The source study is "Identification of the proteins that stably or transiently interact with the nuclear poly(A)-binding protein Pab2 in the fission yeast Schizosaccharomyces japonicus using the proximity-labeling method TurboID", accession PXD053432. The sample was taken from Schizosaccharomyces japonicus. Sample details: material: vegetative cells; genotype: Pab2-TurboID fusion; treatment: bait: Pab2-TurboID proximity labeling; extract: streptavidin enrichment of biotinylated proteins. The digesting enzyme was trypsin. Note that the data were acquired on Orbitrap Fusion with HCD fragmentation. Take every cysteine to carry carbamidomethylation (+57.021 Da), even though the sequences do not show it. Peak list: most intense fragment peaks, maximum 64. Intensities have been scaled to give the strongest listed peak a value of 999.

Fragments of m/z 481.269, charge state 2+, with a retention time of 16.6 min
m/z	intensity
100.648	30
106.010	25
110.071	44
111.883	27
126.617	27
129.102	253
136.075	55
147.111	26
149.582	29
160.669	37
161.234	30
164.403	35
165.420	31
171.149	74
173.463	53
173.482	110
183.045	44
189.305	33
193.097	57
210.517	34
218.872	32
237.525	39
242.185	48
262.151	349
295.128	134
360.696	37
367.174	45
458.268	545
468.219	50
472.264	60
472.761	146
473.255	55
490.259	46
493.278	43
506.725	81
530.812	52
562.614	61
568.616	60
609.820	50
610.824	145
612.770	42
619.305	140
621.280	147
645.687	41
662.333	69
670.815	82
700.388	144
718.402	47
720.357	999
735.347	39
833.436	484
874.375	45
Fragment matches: y2 at 262.151, y4 at 490.259, y5 at 619.305, y6 at 720.357, y7 at 833.436, b2 at 242.185, b6 at 700.388, parent-H2O++ at 472.264, parent-NH3++ at 472.761
Likeliest peptide: KLTELDSR
How sure: 99%
Modified residues: none | Matched intensity: 45% | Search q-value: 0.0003 | From protein: Acetyl-CoA/biotin carboxylase (cut6, B6K3W9) | Measured neutral mass: 960.523 Da | Order taken from the database: L5-D6, S7-R8